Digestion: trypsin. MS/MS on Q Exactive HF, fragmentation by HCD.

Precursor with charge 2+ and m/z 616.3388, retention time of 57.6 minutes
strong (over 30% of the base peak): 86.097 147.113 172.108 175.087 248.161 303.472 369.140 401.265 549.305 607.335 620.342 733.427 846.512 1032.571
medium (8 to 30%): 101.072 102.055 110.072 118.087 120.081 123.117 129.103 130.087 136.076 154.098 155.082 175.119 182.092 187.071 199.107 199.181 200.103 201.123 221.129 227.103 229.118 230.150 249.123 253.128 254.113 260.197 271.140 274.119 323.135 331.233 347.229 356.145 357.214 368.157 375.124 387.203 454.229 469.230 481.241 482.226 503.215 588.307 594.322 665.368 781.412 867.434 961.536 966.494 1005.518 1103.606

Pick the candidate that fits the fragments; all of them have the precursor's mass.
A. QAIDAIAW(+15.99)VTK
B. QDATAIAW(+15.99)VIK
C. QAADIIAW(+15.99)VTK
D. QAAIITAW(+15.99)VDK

C
b and y ions with a match: 9 for A, 3 for B, 12 for C and 6 for D.

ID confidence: highly likely, 90%
Fragment assignments:
mz,ion
86.097,immonium L/I
101.072,a1
129.103,y1-H2O
130.087,y1-NH3
147.113,y1
172.108,a2
182.092,b2-H2O
187.071,internal-AD
200.103,b2
201.123,internal-VT
229.118,internal-DI
230.150,y2-H2O
248.161,y2
253.128,b3-H2O
254.113,b3-NH3
271.140,b3
274.119,internal-AW(+15.99)
347.229,y3
368.157,b4-H2O
369.140,b4-NH3
387.203,internal-IAW(+15.99)
481.241,b5-H2O
482.226,b5-NH3
549.305,y4
594.322,b6-H2O
607.335,p-H2O++
620.342,y5
665.368,b7-H2O
733.427,y6
846.512,y7
867.434,b8-H2O
961.536,y8
1032.571,y9
1103.606,y10